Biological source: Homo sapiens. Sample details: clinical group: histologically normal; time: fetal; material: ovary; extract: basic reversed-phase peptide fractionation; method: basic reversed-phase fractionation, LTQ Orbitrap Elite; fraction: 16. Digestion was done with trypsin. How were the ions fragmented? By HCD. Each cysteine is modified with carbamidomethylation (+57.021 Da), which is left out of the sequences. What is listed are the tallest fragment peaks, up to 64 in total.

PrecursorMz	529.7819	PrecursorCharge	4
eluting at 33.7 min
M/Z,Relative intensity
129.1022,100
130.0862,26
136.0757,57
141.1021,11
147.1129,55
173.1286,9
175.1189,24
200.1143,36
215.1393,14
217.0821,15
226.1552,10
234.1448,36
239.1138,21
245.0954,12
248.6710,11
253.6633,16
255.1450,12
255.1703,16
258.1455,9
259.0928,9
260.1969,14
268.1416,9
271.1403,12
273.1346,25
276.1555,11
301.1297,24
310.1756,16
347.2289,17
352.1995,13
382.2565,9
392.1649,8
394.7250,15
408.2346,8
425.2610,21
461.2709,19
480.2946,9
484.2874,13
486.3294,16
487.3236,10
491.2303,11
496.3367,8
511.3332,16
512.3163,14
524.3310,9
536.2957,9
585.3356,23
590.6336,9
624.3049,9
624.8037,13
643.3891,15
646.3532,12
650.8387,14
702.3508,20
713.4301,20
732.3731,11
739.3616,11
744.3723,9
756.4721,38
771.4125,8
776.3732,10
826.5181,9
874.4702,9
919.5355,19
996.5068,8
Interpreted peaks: 147.1129 y1 +K | 234.1448 y2 +S | 347.2289 y3 +I | 484.2874 y4 +H | 585.3356 y5 +T | 713.4301 y6 +K | 826.5181 y7 +L | 650.8387 y11++ | 732.3731 y12++ +Y | 200.1143 b1 +[+43.0058]-R | 425.2610 b3 +PK | 524.3310 b4 +V | 702.3508 b11++ | 590.6336 b14+++ +KTH | 129.1022 y1-H2O | 130.0862 y1-NH3 | 408.2346 b3-NH3 | 253.6633 b4-H2O++ | 496.3367 a4 | 352.1995 int. THI | 480.2946 int. LKTH | 136.0757 immonium Y
Proposed peptide: [+43.0058]-RPKVEYSEEELKTHISK [almost certain]
Chemical formula: C92H150N26O31; Precursor error: +1.2 ppm; Matched intensity: 48%; Cleavages seen: 12 of 16; Measured neutral mass: 2115.098 Da